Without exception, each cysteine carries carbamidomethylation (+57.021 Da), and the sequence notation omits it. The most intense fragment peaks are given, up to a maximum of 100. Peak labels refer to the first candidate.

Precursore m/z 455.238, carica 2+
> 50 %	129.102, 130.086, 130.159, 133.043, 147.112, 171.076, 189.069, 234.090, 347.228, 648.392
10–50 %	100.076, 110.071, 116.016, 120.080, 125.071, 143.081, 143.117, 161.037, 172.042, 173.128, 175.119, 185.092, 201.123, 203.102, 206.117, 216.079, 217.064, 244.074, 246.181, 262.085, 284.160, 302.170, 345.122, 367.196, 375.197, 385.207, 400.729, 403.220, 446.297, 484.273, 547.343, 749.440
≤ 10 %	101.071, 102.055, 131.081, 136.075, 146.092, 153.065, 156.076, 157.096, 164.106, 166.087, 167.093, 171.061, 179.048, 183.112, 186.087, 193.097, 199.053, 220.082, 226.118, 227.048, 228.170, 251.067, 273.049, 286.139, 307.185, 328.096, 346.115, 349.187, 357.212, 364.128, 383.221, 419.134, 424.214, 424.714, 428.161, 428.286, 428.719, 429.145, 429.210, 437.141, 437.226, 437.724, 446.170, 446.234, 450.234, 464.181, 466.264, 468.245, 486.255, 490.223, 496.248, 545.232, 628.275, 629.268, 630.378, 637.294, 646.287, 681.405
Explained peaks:
147.112 → y1
246.181 → y2
347.228 → y3
446.297 → y4
547.343 → y5
648.392 → y6
749.440 → y7
262.085 → b2
464.181 → b4
129.102 → y1-H2O
130.086 → y1-NH3
228.170 → y2-H2O
428.286 → y4-H2O
630.378 → y6-H2O
244.074 → b2-H2O
345.122 → b3-H2O
446.170 → b4-H2O
646.287 → b6-H2O
133.043 → a1
234.090 → a2
446.234 → precursor-H2O++
173.128 → internal TV-CO
183.112 → internal TV-H2O
185.092 → internal TT-H2O
201.123 → internal TV
203.102 → internal TT
284.160 → internal TTV-H2O
302.170 → internal TTV
403.220 → internal TTTV
Candidate: CTTTVTVK
How sure: 99%
Modifications: only the fixed ones; Monoisotopic mass: 908.4637 Da; Explained intensity: 54%; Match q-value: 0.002; Organism: Homo sapiens

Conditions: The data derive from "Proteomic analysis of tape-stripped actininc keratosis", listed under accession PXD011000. This sample is of Homo sapiens origin. Sample conditions: material: tape-stripped skin stratum corneum; clinical group: normal skin. Enzymatic digestion was performed using trypsin. Data were collected with HCD fragmentation on Q Exactive.